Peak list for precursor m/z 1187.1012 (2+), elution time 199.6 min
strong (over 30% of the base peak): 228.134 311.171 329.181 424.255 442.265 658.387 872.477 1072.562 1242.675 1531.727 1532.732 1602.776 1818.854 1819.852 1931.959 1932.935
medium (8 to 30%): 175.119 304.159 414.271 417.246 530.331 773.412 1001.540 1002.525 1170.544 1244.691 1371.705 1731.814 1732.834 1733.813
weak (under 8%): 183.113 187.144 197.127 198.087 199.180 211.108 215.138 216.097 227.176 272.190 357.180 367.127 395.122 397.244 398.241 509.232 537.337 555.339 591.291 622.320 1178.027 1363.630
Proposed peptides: {"LNTIISEAC(cam)EGLAEVDGALIER": "99%"}
PTMs: carbamidomethylation on C9
Calculated mass: 2372.1893 Da
Precursor error: -0.6 ppm
Intensity explained: 86%
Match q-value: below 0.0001
Protein: Ribonucleoside-diphosphate reductase (nrdA, Q9I4I1)
Measured neutral mass: 2372.188 Da
Fragment matches:
y17 M+1	1819.85
y6	658.39
b3-H2O	311.17
b3	329.18
y17	1818.85
y12	1242.68
y10	1072.56
y15	1602.78
y14 M+1	1532.73
b4-H2O	424.26
y14	1531.73
b4	442.27
y18	1931.96
b2	228.13
y8	872.48
y13	1371.71
y1	175.12
y7	773.41
y9	1001.54
y2	304.16
y16	1731.81
a4	414.27
y3	417.25
y4	530.33
b11-H2O	1170.54
int(NT-H2O)	198.09
int(TI)	215.14
int(II)	227.18
int(TI-CO)	187.14
b5-H2O	537.34
int(NT)	216.10
int(II-CO)	199.18
b2-NH3	211.11
int(TI-H2O)	197.13

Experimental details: Species sampled: Pseudomonas aeruginosa PAO1. Conditions of this sample: material: cells; medium: M9 minimal medium; time: 16 h (mid-log phase). Peptides were generated by digestion with trypsin. MS/MS acquired on Q Exactive.